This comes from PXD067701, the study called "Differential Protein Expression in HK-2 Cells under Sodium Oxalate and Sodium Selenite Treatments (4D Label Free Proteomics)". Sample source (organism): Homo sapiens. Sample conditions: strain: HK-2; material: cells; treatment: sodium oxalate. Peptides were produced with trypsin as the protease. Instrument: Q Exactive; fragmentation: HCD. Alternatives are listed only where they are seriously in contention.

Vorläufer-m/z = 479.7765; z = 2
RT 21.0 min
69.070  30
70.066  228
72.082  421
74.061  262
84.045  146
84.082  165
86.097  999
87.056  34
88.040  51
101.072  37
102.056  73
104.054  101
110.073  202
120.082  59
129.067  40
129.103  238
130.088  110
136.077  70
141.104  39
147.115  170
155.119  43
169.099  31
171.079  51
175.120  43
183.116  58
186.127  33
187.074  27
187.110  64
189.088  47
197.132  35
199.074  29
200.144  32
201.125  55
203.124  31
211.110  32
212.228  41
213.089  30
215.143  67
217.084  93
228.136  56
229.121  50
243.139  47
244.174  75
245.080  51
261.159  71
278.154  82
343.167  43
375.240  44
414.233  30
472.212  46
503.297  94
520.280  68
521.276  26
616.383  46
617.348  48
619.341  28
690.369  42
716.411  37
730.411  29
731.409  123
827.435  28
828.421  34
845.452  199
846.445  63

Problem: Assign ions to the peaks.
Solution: y1 +R at 175.120; y3 +LS at 375.240; y4 +Q at 503.297; y5 +I at 616.383; y6 +D at 731.409; y7 +N at 845.452; b2 +IN at 228.136; b3 +D at 343.167; y7-H2O at 827.435; y7-NH3 at 828.421; b2-NH3 at 211.110; a2 at 200.144; Q-NH3 immonium at 84.045; L/I immonium at 86.097; N immonium at 87.056; D immonium at 88.040; Q immonium at 101.072

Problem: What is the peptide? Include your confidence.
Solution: INDIQLSR
Reliability: secure, 99%

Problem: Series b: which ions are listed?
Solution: b2 and b3.